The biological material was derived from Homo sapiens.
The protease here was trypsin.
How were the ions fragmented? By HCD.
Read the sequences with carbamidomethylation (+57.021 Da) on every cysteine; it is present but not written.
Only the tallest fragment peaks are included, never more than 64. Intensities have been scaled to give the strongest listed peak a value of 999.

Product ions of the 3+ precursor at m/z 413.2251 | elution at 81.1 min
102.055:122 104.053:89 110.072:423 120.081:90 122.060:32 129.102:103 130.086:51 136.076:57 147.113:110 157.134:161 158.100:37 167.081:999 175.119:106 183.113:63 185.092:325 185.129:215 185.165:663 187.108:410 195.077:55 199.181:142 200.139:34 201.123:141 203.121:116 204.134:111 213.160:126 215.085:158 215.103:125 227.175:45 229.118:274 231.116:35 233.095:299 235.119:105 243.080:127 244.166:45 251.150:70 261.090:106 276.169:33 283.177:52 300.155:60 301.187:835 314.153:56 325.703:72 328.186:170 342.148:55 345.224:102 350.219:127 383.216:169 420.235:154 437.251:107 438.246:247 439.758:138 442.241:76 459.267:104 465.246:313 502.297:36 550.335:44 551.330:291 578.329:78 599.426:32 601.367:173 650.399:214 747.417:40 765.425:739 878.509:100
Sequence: Q[+0.9840]MVIDVLHPGK
Conf.: confident, 99%
PTMs: deamidation on Q1
Formula: C55H92N14O16S
Calculated monoisotopic mass: 1236.6536 Da
Matched intensity: 68%
Bonds covered: 9 of 10
Source protein: Small ribosomal subunit protein eS24 (RPS24, P62847)
Location: 22-32
Species: Homo sapiens
Measured neutral mass: 1236.653 Da
Peaks accounted for:
m/z 301.19: y3
m/z 765.43: y7
m/z 185.17: int VI-28
m/z 110.07: imm(H)
m/z 187.11: y2-17
m/z 465.25: int DVLH
m/z 233.10: a2
m/z 551.33: y5
m/z 229.12: int ID
m/z 438.25: y4
m/z 650.40: y6
m/z 328.19: int VID
m/z 383.22: y7^2
m/z 420.24: y4-18
m/z 201.12: int ID-28
m/z 439.76: y8^2
m/z 243.08: b2-18
m/z 350.22: int VLH
m/z 213.16: int VI
m/z 215.10: int DV
m/z 102.06: a1
m/z 203.12: int MV-28
m/z 204.13: y2
m/z 147.11: y1
m/z 261.09: b2
m/z 235.12: int HP
m/z 129.10: y1-18
m/z 878.51: y8
m/z 104.05: imm(M)
m/z 325.70: y6^2
m/z 251.15: int LH
m/z 342.15: b3-18
m/z 283.18: y3-18
m/z 130.09: y1-17
m/z 747.42: y7-18
m/z 231.12: int MV
m/z 276.17: y5^2